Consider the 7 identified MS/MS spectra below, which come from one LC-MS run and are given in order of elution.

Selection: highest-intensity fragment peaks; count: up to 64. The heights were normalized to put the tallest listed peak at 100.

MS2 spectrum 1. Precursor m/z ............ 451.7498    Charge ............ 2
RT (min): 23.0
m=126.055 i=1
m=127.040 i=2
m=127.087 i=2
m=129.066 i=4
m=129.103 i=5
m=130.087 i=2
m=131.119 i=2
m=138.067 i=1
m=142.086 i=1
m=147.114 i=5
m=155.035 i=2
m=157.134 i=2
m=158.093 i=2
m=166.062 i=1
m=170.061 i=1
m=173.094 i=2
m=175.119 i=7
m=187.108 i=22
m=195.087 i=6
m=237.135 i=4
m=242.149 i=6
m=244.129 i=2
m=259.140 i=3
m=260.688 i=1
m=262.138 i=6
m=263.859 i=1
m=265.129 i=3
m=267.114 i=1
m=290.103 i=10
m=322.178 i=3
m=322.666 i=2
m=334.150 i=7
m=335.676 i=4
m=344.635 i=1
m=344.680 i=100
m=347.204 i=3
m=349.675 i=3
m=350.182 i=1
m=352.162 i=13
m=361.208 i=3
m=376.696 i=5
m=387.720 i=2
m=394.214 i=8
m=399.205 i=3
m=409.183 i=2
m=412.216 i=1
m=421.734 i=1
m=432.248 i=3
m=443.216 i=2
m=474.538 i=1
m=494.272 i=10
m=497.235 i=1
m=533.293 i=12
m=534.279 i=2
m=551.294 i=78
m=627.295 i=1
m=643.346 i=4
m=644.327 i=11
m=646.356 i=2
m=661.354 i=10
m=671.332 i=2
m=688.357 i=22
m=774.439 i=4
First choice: GAIQTAVDK
Confidence: almost certain, 99%
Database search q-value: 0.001 | Precursor neutral mass: 901.485 Da
What each peak is: y1 (147.114) | y2 (262.138) | y3 (361.208) | y4 (432.248) | y5 (533.293) | y6 (661.354) | y7 (774.439) | y7++ (387.720) | b2 (129.066) | b3 (242.149) | y1-H2O (129.103) | y1-NH3 (130.087) | y2-H2O (244.129) | y6-H2O (643.346) | y6-NH3 (644.327) | y6-H2O++ (322.178) | y6-NH3++ (322.666)
Probably co-isolated: DVHGFATR, charge 2, m/z 451.73; its peaks: y1 (175.119) | y3 (347.204) | b3 (352.162) | b4 (409.183) | y4 (494.272) | y5 (551.294) | y6 (688.357)

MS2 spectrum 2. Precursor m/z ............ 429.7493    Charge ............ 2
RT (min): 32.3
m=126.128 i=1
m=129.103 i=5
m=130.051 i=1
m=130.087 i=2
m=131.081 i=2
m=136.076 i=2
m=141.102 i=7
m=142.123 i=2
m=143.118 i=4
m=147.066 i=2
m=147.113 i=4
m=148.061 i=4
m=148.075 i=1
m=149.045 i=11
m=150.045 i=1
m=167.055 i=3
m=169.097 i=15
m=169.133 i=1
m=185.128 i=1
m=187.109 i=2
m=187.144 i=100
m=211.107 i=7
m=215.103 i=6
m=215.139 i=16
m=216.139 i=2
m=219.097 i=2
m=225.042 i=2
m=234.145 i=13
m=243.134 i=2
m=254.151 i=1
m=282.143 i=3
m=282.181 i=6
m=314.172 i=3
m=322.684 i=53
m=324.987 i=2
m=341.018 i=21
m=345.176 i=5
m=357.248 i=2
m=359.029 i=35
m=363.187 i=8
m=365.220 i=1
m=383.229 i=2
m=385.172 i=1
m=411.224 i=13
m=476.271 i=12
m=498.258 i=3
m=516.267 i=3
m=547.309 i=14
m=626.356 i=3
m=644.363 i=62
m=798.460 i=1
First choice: TLPASLEK
Confidence: highly likely, 90%
Alternative assignments: TLPALSEK (less likely, 10%)
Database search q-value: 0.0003 | Precursor neutral mass: 857.484 Da
What each peak is, taking the likeliest candidate: y1 (147.113) | y4 (476.271) | y5 (547.309) | y6 (644.363) | y6++ (322.684) | b2 (215.139) | b4 (383.229) | y1-H2O (129.103) | y1-NH3 (130.087) | y6-H2O (626.356) | y6-NH3++ (314.172) | b4-H2O (365.220) | a2 (187.144) | PA-CO internal (141.102) | PA internal (169.097) | LE internal (243.134) | LPA internal (282.181) | PASLE internal (498.258)

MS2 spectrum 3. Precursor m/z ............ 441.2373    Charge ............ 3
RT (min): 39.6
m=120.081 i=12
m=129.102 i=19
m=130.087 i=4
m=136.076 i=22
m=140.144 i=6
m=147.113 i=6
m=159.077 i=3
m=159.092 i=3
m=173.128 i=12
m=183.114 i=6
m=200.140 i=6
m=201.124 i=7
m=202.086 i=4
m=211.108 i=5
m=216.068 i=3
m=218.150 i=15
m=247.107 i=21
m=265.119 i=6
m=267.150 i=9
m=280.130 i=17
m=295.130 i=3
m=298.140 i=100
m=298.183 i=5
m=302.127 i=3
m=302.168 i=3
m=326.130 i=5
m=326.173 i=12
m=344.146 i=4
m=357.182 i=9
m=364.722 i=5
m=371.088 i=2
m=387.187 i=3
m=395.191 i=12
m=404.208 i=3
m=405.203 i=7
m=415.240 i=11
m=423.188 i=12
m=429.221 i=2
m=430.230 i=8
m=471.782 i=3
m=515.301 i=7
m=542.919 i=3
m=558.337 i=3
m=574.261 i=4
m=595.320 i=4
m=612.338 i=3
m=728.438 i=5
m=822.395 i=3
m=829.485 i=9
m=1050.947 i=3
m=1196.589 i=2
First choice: EYSLTGLKPDAK
Confidence: almost certain, 99%
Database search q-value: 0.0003 | Precursor neutral mass: 1320.690 Da
What each peak is: y1 (147.113) | y2 (218.150) | y4 (430.230) | y7 (728.438) | y7++ (364.722) | y8 (829.485) | y8++ (415.240) | y9++ (471.782) | y10++ (515.301) | y1-H2O (129.102) | y1-NH3 (130.087) | y2-H2O (200.140) | y2-NH3 (201.124) | a2 (265.119) | imm Y (136.076)

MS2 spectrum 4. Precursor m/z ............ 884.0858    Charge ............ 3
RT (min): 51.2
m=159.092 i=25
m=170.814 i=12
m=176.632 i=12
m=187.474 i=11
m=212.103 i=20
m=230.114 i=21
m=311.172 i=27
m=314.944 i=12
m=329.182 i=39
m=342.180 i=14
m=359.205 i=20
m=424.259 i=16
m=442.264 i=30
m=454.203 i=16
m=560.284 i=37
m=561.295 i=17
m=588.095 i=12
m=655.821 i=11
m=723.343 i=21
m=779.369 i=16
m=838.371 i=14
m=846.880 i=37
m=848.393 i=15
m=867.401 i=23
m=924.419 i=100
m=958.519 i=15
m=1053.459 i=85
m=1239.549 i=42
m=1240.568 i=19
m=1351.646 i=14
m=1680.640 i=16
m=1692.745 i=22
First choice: GATVILSSQTPNNQWEGGSYGGSPSR
Confidence: highly likely, 90%
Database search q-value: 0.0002 | Precursor neutral mass: 2649.236 Da
What each peak is: y3 (359.205) | y6 (560.284) | y7 (723.343) | y9 (867.401) | y10 (924.419) | y11 (1053.459) | y12 (1239.549) | y16 (1692.745) | y16++ (846.880) | b3 (230.114) | b4 (329.182) | b5 (442.264) | b10 (958.519) | y3-NH3 (342.180) | y10-NH3++ (454.203) | y16-NH3++ (838.371) | b3-H2O (212.103) | b4-H2O (311.172) | b5-H2O (424.259) | imm W (159.092)

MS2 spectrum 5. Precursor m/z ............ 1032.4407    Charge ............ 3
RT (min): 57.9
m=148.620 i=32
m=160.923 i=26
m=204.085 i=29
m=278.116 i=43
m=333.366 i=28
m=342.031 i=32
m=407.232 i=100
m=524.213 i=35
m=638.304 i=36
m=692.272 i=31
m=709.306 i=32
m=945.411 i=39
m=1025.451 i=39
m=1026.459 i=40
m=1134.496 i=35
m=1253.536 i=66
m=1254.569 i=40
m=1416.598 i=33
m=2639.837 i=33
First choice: YNVM[+15.9949]ANPDANTPNFNYGGNGGSWC[+57.0215]APYK
Confidence: highly likely, 90%
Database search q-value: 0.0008 | Precursor neutral mass: 3094.300 Da
What each peak is: y3 (407.232) | y5 (638.304) | y9 (1025.451) | y12 (1253.536) | y13 (1416.598) | b2 (278.116) | b4 (524.213) | b6 (709.306) | b6-NH3 (692.272) | y9 13C (1026.459)

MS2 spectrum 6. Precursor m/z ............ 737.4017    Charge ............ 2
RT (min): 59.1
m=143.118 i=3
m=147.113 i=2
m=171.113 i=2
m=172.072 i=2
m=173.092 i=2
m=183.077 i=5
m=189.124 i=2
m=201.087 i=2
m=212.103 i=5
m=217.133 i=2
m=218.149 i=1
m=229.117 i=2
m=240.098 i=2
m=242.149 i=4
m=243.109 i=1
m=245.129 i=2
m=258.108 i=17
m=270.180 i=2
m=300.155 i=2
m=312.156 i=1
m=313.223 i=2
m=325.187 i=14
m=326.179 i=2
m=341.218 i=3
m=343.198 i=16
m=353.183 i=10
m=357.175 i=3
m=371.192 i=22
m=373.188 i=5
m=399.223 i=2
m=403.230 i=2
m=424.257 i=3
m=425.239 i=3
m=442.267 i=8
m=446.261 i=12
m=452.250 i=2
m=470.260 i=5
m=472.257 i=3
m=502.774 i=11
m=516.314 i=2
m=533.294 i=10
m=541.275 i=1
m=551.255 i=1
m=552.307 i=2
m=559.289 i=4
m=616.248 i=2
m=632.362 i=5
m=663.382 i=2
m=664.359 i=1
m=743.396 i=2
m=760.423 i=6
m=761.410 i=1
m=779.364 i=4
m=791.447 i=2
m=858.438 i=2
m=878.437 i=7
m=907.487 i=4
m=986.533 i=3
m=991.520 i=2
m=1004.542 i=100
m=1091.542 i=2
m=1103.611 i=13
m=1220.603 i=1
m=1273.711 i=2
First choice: EAGLVPFQVSPTTK
Confidence: almost certain, 99%
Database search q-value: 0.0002 | Precursor neutral mass: 1472.789 Da
What each peak is: y1 (147.113) | y4 (446.261) | y5 (533.294) | y6 (632.362) | y7 (760.423) | y8 (907.487) | y9 (1004.542) | y9++ (502.774) | y10 (1103.611) | y10++ (552.307) | y12 (1273.711) | b2 (201.087) | b3 (258.108) | b4 (371.192) | b5 (470.260) | y7-NH3 (743.396) | y9-H2O (986.533) | y13-NH3++ (664.359) | b2-H2O (183.077) | b3-H2O (240.098) | b4-H2O (353.183) | b5-H2O (452.250) | a2 (173.092) | a4 (343.198) | a5 (442.267) | PF-CO internal (217.133) | AGL internal (242.149) | PF internal (245.129) | GLV internal (270.180) | AGLV internal (341.218) | PFQ internal (373.188) | VPFQ internal (472.257) | PFQVS internal (559.289)
Probably co-isolated: LGEHNIDVLEGNEQFINAAK, charge 3, m/z 737.70; its peaks: b2 (171.113) | y2 (218.149) | b3 (300.155) | y4 (403.230) | y5 (516.314) | b5 (551.255) | y6 (663.382) | b7 (779.364) | y7 (791.447) | b8 (878.437) | b9 (991.520) | y10 (1091.542)

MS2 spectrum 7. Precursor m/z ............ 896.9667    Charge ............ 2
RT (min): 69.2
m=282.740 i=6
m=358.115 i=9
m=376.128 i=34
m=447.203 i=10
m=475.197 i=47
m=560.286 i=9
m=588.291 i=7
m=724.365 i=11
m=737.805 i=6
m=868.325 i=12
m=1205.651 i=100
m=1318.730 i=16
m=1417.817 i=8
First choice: C[+57.0215]SQVIPTGLIFNTASGK
Confidence: highly likely, 90%
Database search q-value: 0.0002 | Precursor neutral mass: 1791.919 Da
What each peak is: y7 (724.365) | y12 (1205.651) | y13 (1318.730) | y14 (1417.817) | b3 (376.128) | b4 (475.197) | b5 (588.291) | b3-H2O (358.115) | a4 (447.203) | a5 (560.286)

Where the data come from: Species listed for the study: Lathyrus oleraceus and Aspergillus oryzae RIB40. Sample conditions: material: aqueous extract of colonized pea; time: 7 days; medium: whole yellow pea (solid-state fermentation). The protease used was trypsin. Acquisition was done on Orbitrap Exploris 480.